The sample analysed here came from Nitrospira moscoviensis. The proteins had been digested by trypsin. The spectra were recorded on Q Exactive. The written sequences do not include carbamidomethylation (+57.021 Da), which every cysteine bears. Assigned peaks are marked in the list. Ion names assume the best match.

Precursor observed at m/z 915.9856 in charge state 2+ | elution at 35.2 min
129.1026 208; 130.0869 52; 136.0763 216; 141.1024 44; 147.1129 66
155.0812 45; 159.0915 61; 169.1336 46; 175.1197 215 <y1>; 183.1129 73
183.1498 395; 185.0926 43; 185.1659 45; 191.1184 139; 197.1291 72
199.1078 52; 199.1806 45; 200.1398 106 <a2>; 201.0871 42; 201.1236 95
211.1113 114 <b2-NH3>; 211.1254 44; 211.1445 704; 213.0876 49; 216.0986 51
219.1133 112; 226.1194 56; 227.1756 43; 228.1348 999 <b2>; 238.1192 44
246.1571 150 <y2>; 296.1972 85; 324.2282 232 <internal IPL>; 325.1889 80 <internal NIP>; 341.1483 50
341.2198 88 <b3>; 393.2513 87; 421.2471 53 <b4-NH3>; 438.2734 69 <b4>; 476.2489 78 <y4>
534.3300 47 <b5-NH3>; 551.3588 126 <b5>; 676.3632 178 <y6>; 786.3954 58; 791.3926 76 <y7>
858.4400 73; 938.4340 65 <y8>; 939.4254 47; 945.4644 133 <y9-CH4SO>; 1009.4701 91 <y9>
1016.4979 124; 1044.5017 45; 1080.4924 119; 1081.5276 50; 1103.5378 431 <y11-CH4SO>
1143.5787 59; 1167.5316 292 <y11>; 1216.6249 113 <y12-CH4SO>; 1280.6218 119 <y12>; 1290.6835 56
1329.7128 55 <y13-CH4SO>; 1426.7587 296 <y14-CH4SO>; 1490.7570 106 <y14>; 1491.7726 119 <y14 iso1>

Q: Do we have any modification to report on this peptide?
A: Reportable modification: yes; oxidation on M10.

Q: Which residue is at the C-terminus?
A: Arginine (R).

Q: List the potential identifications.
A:
1. INIPLISAAM(+15.99)DTVTEAR	very high, 99%

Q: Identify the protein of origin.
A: Inosine-5'-monophosphate dehydrogenase (guaB, A0A0K2G9X3), residues 41 to 57.